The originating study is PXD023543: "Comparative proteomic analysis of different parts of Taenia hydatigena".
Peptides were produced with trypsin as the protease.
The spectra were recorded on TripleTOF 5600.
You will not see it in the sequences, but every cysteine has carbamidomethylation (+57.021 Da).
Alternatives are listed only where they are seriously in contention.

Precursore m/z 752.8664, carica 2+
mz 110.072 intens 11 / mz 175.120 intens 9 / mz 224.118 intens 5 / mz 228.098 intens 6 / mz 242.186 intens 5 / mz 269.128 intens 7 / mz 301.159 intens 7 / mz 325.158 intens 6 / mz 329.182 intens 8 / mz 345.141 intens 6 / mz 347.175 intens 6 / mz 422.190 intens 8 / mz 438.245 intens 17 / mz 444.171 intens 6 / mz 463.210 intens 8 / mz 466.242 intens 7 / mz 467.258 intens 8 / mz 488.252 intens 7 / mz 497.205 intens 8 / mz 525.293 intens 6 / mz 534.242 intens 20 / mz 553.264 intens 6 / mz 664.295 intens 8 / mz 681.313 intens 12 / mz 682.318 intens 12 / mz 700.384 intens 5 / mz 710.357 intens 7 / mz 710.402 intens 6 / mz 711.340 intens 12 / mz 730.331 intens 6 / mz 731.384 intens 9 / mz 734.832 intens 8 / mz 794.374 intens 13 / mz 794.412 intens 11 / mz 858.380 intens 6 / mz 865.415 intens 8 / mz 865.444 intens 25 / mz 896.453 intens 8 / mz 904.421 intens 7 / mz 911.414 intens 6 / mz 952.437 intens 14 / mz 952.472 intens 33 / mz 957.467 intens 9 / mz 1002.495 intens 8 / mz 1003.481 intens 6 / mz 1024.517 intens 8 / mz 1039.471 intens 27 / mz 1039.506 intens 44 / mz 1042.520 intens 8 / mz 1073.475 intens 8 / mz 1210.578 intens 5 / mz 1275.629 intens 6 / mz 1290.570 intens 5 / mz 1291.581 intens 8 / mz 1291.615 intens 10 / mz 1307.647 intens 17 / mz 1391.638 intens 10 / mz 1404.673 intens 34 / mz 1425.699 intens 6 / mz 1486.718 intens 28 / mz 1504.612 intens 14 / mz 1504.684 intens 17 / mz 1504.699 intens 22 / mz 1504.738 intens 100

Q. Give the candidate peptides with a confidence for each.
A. ITGGHSSAIFACQR 99%

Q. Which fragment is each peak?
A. imm(H) at 110.07, y1 at 175.12, b4 at 329.18, b8-H2O++ at 347.18, a5 at 438.25, y3 at 463.21, b5 at 466.24, y4 at 534.24, b6 at 553.26, y5-NH3 at 664.30, y5 at 681.31, b8 at 711.34, y6 at 794.41, y7 at 865.44, y8 at 952.47, b11-H2O at 1024.52, y9 at 1039.51, b11 at 1042.52, y13 at 1391.64, parent at 1504.74

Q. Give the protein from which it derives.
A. Endostatin domain-containing protein (TASK_LOCUS8067, A0A0R3WBN9, Taenia asiatica), residues 1111 to 1124.